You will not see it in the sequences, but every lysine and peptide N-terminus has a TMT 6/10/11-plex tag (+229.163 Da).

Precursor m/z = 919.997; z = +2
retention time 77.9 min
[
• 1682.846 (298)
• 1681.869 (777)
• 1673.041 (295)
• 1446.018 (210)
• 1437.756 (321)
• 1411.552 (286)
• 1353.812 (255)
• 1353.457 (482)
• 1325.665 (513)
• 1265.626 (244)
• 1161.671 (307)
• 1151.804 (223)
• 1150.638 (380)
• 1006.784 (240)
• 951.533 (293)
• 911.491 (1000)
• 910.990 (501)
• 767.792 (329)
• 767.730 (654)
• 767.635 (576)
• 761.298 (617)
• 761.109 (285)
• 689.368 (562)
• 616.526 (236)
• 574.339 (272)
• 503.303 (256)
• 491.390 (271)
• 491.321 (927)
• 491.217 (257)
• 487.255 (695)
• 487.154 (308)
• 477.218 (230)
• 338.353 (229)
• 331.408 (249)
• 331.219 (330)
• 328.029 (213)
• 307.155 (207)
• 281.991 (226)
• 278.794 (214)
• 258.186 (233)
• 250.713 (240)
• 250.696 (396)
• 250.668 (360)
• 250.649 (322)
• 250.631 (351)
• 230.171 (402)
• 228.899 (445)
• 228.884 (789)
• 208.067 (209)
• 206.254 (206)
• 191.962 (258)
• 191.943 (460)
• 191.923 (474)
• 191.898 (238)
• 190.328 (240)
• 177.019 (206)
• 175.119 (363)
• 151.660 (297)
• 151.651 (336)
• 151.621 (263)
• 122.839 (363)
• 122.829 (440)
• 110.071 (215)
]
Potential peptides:
1. TATADQAQEVVAHIR, very high, 99%
Mods: only the fixed ones
Molecular formula: C75[13C]4H132N23[15N]O26
Calculated mass: 1837.9849 Da
Backbone bonds with an ion: 7 of 14
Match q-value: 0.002
From protein: Triosephosphate isomerase (tpiA, A0A0J6UPB2)
Stretches of unproven order: Q6-A7, Q8-I14
Assignments: 110.07 imm. H | 175.12 y1 | 230.17 tag ion | 331.22 b1 | 503.30 b3 | 574.34 b4 | 689.37 b5 | 910.99 precursor-H2O 2+ | 911.49 precursor-NH3 2+ | 951.53 y8 | 1150.64 y10 | 1437.76 y13

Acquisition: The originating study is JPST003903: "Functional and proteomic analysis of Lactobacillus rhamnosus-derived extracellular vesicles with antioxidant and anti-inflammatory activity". The origin of the sample is Lacticaseibacillus rhamnosus. Experimental condition: strain: BS-Pro-8 (KCTC 15876BP); material: bacterial vesicles (extracellular vesicles and cell-derived vesicles, pooled); method: TMT 6-plex, nano-LC C18, Orbitrap Exploris 480; tmt channels: extracellular vesicles and cell-derived vesicles. Digestion: trypsin. Method used for fragmentation: HCD.